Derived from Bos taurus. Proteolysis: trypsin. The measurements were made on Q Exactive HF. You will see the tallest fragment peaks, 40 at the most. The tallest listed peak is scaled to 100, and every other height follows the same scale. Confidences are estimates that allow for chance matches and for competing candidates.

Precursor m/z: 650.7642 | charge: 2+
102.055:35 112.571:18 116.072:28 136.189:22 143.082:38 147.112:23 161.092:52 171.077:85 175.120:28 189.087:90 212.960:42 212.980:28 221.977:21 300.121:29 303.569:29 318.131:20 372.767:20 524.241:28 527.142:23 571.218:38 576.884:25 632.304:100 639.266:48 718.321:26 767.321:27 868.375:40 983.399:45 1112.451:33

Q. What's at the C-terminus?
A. Lysine, symbol K.

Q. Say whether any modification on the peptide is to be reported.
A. Yes, record oxidation on M9.

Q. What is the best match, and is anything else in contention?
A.
#1 STEDTQDEM(+15.99)TK [99%]

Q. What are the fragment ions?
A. y(1) +K (147.112) | y(4) +EM(+15.99)T (524.241) | y(5) +D (639.266) | y(6) +Q (767.321) | y(7) +T (868.375) | y(8) +D (983.399) | y(9) +E (1112.451) | b(2) +ST (189.087) | b(3) +E (318.131) | b(2)-H2O (171.077) | b(3)-H2O (300.121) | a(2) (161.092) | E immonium (102.055)